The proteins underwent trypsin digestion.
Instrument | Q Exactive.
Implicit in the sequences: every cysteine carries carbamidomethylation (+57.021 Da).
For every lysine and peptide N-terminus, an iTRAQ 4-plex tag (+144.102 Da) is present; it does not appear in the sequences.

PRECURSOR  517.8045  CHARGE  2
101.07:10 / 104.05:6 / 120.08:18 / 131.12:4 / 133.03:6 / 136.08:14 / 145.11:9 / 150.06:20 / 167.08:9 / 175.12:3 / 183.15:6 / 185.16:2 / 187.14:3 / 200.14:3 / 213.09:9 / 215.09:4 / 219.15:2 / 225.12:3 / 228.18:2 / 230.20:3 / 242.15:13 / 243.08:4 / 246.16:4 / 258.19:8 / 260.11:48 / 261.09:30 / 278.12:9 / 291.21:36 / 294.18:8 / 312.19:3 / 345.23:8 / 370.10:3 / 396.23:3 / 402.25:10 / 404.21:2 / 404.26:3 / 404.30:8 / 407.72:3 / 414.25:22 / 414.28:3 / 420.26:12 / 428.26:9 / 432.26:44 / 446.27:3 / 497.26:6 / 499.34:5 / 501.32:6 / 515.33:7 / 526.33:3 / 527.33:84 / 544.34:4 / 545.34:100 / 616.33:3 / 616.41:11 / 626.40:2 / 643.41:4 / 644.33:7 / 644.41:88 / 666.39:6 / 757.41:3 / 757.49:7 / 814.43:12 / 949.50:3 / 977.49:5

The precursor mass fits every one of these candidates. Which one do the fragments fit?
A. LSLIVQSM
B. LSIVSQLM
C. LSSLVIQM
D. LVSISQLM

C. In terms of matched b and y ions, the counts are 3 for A, 4 for B, 8 for C and 3 for D.

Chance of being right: 0.99
Peaks accounted for:
545.34 b4
644.41 b5
527.33 b4-H2O
260.11 y2-H2O
432.26 b3
261.09 y2-NH3
414.25 b3-H2O
150.06 y1
242.15 int(IQ)
616.41 a5
101.07 immonium Q
145.11 intact tag
278.12 y2
258.19 b1
345.23 b2
757.49 b6
104.05 immonium M
404.26 a3
230.20 a1
626.40 b5-H2O